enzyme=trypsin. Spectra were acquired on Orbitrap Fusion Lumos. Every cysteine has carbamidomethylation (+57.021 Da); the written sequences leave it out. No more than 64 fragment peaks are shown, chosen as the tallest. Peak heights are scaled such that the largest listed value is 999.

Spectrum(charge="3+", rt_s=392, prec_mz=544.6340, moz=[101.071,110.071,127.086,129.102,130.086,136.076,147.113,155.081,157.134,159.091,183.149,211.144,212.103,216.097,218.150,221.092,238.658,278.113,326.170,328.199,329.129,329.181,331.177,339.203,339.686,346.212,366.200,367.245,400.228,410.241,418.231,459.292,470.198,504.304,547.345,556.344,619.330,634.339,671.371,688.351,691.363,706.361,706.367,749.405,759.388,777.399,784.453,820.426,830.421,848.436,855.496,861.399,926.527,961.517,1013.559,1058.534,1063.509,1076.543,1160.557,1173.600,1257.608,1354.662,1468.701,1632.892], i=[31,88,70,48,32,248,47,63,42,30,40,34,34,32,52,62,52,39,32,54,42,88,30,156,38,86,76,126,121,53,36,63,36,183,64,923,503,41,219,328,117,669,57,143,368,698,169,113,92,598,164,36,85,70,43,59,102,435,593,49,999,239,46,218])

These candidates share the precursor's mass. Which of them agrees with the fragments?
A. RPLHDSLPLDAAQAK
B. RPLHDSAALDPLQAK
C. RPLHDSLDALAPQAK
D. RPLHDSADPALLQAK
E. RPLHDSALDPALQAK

Answer: B

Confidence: 99%
Ions assigned: 147.113 is y1, 218.150 is y2, 346.212 is y3, 459.292 is y4, 556.344 is y5, 671.371 is y6, 784.453 is y7, 855.496 is y8, 926.527 is y9, 1013.559 is y10, 367.245 is b3, 504.304 is b4, 619.330 is b5, 706.361 is b6, 777.399 is b7, 848.436 is b8, 961.517 is b9, 1076.543 is b10, 1173.600 is b11, 129.102 is y1-18, 130.086 is y1-17, 328.199 is y3-18, 329.181 is y3-17, 688.351 is b6-18, 759.388 is b7-18, 830.421 is b8-18, 1058.534 is b10-18, 749.405 is a7, 183.149 is int PL-28, 211.144 is int PL, 326.170 is int LDP, 339.203 is int PLQ, 410.241 is int PLQA, 101.071 is imm(Q), 110.071 is imm(H)